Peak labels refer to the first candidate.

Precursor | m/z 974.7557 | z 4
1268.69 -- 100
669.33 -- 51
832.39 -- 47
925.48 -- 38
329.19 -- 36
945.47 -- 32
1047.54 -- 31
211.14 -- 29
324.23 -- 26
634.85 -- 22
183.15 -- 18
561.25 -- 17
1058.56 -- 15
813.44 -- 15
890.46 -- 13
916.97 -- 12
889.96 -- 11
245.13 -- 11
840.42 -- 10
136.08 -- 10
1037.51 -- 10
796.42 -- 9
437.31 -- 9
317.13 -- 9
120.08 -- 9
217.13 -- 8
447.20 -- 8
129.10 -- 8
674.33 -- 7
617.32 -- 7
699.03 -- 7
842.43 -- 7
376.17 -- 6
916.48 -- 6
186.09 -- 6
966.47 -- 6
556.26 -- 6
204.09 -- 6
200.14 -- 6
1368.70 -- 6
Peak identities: -
Rank 1: unassigned
Observed mass: 3894.994 Da

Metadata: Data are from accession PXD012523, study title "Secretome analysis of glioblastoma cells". The biological source of the sample is Homo sapiens. Sample details: strain: LN308 glioblastoma cell line; material: conditioned medium (secretome); medium: serum-free DMEM; extract: ethanol-precipitated proteins, tryptic digest. Proteolysis: trypsin. The spectra come from Q Exactive, and fragmentation was by HCD.